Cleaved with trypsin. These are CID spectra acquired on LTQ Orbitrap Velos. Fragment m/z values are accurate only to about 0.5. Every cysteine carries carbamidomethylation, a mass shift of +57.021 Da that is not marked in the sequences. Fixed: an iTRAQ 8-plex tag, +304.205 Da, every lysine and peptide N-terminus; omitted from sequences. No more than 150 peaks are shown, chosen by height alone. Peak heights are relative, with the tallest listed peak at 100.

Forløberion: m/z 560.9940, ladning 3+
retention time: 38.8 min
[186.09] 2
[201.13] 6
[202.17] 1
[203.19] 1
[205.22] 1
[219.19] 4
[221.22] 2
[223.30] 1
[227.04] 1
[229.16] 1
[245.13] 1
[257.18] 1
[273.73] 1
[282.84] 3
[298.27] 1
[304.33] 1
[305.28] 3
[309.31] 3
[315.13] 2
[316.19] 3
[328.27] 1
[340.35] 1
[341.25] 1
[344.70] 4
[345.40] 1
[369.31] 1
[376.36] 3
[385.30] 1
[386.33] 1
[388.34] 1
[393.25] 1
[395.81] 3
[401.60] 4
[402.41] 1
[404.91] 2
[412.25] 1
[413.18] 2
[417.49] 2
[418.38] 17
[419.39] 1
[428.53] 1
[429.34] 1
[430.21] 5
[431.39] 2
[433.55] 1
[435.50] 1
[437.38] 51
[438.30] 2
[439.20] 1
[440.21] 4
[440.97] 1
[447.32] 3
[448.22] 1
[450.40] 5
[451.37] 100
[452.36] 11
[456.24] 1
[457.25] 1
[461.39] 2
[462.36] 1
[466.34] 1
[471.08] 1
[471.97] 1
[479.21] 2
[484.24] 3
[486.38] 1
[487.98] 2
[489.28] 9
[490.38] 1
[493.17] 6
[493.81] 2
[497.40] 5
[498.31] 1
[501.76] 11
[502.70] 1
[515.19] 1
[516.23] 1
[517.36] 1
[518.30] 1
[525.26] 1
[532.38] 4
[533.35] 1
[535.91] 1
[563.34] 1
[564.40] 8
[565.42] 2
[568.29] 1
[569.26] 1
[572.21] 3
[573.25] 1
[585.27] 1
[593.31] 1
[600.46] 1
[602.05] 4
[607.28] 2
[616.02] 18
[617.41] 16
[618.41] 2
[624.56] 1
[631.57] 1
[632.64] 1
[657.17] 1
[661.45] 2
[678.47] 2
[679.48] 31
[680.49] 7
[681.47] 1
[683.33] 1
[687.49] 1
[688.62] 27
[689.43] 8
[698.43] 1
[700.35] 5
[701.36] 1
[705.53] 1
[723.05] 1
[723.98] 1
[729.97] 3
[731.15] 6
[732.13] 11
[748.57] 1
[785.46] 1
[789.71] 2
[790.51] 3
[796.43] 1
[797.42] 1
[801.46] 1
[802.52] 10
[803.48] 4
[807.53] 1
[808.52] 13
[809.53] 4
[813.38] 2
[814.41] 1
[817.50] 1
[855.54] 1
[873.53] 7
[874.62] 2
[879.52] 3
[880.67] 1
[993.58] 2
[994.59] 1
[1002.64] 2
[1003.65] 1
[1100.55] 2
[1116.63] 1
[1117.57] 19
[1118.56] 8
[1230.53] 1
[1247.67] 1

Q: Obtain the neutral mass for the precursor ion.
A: That works out to 1679.960 Da: (m/z − 1.00728) × 3.

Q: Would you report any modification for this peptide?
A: No, there is none to report.

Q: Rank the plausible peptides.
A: LQAANAEDIK
Match confidence: 99%
Lower-ranked matches: none in contention

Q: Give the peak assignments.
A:
282.84,y2(2+)
418.38,b1
419.39,b1+i
437.38,b6(2+)
440.21,y5(2+)
451.37,y1
452.36,y1+i
497.40,y6(2+)
501.76,b7(2+)
564.40,y2
565.42,y2+i
616.02,b9(2+)
617.41,b3
618.41,b3+i
661.45,y3-H2O
679.48,y3
680.49,y3+i
688.62,b4
689.43,b4+i
790.51,y4-H2O
802.52,b5
803.48,b5+i
808.52,y4
809.53,y4+i
873.53,b6
874.62,b6+i
879.52,y5
880.67,y5+i
993.58,y6
994.59,y6+i
1002.64,b7
1003.65,b7+i
1100.55,b8-NH3
1117.57,b8
1118.56,b8+i